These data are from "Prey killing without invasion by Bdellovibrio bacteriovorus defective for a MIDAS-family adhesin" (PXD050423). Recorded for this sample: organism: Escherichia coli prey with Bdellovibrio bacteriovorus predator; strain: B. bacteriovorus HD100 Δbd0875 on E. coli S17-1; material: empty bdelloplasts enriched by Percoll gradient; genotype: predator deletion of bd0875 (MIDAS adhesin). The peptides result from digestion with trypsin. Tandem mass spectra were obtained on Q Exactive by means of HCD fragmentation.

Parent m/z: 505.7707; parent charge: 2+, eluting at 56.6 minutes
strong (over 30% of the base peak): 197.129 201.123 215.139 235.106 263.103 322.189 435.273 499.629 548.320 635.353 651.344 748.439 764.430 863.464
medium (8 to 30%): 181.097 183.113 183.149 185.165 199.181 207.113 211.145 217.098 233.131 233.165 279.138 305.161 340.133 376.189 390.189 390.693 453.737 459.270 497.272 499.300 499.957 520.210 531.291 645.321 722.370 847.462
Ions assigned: 235.11 -> a2; 263.10 -> b2; 376.19 -> b3; 531.29 -> y4-NH3; 548.32 -> y4; 635.35 -> y5; 748.44 -> y6; 863.46 -> y7
Likeliest peptide: FDLSPLYR (0.99)
Modifications: none; Error: +3.5 ppm; Bonds covered: 4 of 7; Neutral mass: 1009.527 Da; Residues whose order the peaks leave open: P5-R8